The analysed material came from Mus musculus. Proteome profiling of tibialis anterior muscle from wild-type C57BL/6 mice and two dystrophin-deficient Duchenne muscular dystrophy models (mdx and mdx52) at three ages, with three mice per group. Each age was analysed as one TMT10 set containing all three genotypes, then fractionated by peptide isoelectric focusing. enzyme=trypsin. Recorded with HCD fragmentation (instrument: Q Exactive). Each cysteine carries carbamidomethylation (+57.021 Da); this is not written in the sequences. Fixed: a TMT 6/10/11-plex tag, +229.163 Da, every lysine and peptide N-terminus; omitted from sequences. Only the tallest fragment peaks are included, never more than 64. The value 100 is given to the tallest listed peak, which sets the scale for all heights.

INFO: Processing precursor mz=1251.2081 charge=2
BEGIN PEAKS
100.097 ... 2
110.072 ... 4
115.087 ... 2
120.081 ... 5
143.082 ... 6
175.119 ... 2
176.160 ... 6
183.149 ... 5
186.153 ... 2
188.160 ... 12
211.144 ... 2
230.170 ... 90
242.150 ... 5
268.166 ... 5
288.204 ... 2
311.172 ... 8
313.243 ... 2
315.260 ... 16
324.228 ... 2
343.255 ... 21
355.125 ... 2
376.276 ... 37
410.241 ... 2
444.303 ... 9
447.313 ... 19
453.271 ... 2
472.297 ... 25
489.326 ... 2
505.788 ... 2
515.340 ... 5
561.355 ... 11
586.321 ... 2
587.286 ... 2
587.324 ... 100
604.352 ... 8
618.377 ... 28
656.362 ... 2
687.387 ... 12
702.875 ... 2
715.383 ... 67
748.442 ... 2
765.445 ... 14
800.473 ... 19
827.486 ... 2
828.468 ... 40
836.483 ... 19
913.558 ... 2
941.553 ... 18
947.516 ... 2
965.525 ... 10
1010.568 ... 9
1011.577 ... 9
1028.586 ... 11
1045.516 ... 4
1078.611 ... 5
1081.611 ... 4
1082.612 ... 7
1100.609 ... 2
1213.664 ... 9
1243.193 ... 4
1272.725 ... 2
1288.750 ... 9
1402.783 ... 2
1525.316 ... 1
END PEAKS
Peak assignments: 120.081 imm. F, 183.149 int PL-CO, 211.144 int PL, 230.170 tag ion, 242.150 int QI, 315.260 a1, 324.228 int PLL, 343.255 b1, 376.276 y1, 444.303 a2, 447.313 y2, 453.271 int PLLE, 472.297 b2, 561.355 y3, 587.324 b3, 618.377 y4, 687.387 a4, 715.383 b4, 765.445 y5, 800.473 a5, 828.468 b5, 836.483 y6, 913.558 a6, 941.553 b6, 947.516 y7-H2O, 965.525 y7, 1010.568 b7-H2O, 1011.577 b7-H2O isotope, 1028.586 b7, 1078.611 y8, 1081.611 b8-H2O, 1213.664 b9, 1288.750 y10, 1402.783 y11
Match: LEDQIISANPLLEAFGNAK
ID confidence: firm, 99%
PTMs: only the fixed ones | Chemical formula: C107[13C]8H187N25[15N]2O34 | Precursor error: +2.9 ppm | Explained intensity: 86% | Neutral mass: 2500.402 Da